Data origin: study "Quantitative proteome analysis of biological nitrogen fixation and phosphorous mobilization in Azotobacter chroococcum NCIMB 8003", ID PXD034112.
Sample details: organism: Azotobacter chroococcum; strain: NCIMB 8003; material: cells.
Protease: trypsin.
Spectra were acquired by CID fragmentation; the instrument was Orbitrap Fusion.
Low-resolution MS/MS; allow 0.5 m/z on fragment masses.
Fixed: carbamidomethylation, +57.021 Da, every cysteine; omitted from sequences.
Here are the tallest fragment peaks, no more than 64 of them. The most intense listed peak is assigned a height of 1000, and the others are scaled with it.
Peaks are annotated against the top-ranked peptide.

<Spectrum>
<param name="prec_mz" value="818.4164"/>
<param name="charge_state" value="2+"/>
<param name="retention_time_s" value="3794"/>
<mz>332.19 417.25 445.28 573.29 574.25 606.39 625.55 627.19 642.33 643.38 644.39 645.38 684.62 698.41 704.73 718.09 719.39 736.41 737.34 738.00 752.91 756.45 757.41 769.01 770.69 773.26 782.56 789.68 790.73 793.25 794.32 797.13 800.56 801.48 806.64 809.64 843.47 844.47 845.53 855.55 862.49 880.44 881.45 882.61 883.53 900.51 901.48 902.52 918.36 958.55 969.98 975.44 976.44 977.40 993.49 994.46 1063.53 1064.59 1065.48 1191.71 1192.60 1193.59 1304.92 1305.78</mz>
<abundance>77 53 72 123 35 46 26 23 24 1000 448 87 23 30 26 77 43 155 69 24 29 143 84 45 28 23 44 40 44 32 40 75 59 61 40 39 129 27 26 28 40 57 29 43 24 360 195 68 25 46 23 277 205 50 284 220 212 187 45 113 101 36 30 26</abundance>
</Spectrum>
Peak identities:
* 332.19 = b3
* 445.28 = b4
* 573.29 = b5
* 574.25 = b5+i
* 643.38 = y5
* 644.39 = y5+i
* 719.39 = b6-NH3
* 736.41 = b6
* 737.34 = b6+i
* 752.91 = y13^2
* 756.45 = y6
* 757.41 = y6+i
* 793.25 = b7
* 843.47 = y7
* 844.47 = y7+i
* 862.49 = b8-H2O
* 880.44 = b8
* 881.45 = b8+i
* 900.51 = y8
* 901.48 = y8+i
* 975.44 = b9-H2O
* 993.49 = b9
* 994.46 = b9+i
* 1063.53 = y9
* 1191.71 = y10
* 1192.60 = y10+i
What it could be:
1. MAELQYGSIPELER (prob. 99%)
Modified residues: none
Molecular formula: C71H114N18O24S
Theoretical neutral mass: 1634.7974 Da
Error: +12.7 ppm
Bonds covered: 8 of 13
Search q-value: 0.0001